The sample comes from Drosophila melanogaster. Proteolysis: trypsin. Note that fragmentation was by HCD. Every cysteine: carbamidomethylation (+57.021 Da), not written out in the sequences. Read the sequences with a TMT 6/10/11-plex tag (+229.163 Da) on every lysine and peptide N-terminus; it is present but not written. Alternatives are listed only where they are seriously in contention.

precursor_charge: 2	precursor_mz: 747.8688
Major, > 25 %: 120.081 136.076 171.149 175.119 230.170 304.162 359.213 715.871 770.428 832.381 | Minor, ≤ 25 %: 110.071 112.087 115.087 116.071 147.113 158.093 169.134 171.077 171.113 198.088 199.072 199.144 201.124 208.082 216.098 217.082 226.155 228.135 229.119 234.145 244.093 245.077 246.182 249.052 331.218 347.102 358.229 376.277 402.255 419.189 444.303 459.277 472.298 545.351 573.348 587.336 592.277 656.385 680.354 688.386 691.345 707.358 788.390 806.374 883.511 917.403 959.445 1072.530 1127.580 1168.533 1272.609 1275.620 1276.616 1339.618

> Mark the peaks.
| m/z | ion |
|---|---|
| 112.087 | imm(R-17) |
| 158.093 | y_1-17 |
| 175.119 | y_1 |
| 230.170 | tag ion |
| 304.162 | y_2 |
| 331.218 | a_1 |
| 359.213 | b_1 |
| 419.189 | y_3 |
| 444.303 | a_2 |
| 472.298 | b_2 |
| 545.351 | a_3 |
| 573.348 | b_3 |
| 656.385 | b_4-64 |
| 715.871 | precursor-64^2+ |
| 770.428 | b_5-64 |
| 883.511 | b_6-64 |
| 959.445 | y_8-64 |
| 1072.530 | y_9-64 |
| 1127.580 | b_8-64 |

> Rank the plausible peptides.
ELTM[+15.9949]NIEDER, probability 0.99

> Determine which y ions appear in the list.
y1, y2 and y3.

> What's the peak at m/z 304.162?
The peak at m/z 304.162 belongs to y_2, i.e. the last 2 residues (ER), charge 1+.

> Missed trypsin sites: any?
No missed sites.